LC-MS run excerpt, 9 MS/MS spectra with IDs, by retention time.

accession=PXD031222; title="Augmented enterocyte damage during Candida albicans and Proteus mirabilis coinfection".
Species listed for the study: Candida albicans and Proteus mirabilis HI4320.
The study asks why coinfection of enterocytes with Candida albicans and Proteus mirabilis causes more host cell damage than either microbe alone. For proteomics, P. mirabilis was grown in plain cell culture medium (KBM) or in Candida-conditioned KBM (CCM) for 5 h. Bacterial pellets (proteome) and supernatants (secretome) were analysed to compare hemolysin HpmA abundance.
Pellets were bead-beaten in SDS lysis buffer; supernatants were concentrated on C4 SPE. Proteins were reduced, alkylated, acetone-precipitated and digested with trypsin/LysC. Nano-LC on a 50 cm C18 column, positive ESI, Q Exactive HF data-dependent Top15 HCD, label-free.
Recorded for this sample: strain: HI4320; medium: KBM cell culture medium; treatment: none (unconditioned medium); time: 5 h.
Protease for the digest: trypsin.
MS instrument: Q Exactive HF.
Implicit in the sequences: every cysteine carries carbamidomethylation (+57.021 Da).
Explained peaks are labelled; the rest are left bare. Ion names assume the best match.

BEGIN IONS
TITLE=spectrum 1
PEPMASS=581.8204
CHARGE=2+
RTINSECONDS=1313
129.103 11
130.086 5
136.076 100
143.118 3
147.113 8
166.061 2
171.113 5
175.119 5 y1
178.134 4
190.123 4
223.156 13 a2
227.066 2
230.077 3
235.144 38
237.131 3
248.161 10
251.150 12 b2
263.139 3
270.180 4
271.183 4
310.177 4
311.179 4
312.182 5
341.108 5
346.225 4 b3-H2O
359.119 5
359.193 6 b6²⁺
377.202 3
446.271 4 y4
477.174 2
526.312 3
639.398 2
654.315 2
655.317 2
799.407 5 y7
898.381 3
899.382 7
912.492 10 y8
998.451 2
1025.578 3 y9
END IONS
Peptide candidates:
- HLISHEGLTR (firm, 99%)
Matched intensity: 19%

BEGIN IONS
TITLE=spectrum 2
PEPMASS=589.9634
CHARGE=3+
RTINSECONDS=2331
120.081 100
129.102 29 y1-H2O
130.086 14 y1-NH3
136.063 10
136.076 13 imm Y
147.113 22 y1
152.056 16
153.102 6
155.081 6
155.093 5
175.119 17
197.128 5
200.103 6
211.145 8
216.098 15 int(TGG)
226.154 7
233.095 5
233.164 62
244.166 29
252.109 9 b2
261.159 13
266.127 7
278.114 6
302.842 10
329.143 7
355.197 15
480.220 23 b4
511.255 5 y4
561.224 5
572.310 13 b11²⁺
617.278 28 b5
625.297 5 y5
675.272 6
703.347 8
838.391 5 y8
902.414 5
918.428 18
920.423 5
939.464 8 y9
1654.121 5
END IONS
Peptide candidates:
- HNIDHVITGGVNYNSK (firm, 99%)
Matched intensity: 33%

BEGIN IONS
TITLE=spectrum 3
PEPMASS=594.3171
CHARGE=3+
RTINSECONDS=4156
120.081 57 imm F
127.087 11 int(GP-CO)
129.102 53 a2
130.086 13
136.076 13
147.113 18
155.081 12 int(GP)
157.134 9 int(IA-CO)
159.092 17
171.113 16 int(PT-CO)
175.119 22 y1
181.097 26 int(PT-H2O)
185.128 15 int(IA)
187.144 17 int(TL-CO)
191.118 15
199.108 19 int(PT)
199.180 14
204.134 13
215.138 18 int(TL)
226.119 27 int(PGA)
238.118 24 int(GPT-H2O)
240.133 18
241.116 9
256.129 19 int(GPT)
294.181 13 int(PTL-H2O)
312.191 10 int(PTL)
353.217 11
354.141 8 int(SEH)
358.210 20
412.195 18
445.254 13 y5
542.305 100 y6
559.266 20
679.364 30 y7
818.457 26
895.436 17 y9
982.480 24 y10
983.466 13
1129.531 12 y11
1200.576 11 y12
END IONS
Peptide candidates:
- VGPTLIAFSSEHPGAAAR (good, 90%)
Matched intensity: 71%

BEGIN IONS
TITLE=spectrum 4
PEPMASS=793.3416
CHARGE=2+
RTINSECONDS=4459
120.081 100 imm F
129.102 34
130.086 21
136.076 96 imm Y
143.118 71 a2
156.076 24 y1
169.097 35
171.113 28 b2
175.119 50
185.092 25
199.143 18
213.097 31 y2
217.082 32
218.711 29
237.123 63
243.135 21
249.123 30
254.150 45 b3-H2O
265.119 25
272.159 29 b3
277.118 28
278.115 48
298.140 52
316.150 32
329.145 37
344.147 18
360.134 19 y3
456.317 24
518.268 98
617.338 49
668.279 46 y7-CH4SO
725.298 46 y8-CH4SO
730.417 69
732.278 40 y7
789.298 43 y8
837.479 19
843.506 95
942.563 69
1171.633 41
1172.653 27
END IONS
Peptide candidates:
- GITYTNFGPGMSM[Oxidation]GH (good, 85%)
- GITYTNFGPGM[Oxidation]SMGH (speculative, 10%)
Matched intensity: 36%

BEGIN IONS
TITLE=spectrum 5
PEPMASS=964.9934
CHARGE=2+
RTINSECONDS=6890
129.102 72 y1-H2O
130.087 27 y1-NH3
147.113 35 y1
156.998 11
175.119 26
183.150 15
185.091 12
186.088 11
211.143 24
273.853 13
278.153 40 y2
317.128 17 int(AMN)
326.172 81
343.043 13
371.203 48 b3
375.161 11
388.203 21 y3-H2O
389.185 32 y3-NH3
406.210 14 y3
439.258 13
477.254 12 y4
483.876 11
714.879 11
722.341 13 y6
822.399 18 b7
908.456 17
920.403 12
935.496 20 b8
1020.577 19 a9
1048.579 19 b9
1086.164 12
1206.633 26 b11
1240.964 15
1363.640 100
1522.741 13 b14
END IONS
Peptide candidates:
- DVRPPQELISAMNAQMK via the M+1 peak (firm, 99%)
Matched intensity: 52%

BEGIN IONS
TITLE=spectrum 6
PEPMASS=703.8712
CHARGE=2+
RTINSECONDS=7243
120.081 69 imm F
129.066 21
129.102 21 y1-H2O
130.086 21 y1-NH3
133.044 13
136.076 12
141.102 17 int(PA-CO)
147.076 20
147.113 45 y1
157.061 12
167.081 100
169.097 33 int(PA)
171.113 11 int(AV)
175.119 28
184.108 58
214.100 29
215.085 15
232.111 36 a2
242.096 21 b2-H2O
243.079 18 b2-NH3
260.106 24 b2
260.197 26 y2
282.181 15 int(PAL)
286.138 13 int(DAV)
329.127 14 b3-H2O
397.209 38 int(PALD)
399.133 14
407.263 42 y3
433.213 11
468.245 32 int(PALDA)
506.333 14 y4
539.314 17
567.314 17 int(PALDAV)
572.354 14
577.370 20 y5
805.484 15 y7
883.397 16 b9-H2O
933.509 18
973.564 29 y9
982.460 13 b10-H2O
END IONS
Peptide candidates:
- QMSSPALDAVFLK (firm, 99%)
Matched intensity: 62%

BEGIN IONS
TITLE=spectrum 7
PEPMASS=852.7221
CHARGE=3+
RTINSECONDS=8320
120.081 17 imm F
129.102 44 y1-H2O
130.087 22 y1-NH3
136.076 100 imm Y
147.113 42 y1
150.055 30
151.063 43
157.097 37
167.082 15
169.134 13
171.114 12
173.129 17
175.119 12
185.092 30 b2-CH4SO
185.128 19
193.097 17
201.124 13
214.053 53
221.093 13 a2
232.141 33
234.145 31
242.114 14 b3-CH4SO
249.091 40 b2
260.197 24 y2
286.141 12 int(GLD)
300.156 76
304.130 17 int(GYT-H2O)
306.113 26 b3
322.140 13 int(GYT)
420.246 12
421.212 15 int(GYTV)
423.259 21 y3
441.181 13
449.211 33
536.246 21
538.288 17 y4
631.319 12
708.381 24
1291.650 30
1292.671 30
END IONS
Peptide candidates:
- TM[Oxidation]GYTVGNFGNHEFNYGLDYLK (good, 90%)
Matched intensity: 44%

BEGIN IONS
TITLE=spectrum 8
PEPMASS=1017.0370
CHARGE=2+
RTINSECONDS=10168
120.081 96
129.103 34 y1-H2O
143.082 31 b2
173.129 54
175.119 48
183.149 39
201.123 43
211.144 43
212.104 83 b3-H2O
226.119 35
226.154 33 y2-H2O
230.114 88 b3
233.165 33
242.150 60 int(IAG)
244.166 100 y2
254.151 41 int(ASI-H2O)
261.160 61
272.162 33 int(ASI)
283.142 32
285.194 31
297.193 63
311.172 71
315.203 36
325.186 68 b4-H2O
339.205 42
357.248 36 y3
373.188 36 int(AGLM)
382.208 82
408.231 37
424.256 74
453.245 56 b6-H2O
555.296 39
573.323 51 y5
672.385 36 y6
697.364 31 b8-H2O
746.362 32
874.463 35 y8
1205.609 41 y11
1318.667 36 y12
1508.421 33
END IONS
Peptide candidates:
- AASIAGLMITTEAMVTDLPK (good, 90%)
Matched intensity: 48%

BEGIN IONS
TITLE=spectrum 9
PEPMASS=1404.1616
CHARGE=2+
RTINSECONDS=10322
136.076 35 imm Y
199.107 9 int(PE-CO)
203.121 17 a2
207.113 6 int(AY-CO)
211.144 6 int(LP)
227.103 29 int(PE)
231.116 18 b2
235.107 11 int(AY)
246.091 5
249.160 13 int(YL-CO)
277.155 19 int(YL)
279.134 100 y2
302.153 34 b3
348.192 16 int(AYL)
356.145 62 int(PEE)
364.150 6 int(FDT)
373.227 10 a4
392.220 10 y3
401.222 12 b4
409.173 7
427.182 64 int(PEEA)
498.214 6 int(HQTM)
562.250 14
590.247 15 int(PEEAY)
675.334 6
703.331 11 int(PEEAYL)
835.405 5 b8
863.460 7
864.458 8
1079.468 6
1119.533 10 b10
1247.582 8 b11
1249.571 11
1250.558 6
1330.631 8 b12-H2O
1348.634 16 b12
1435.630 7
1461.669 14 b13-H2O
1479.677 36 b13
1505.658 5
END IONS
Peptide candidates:
- MVAVFDTAFHQTMPEEAYLYALPY (good, 90%)
Matched intensity: 88%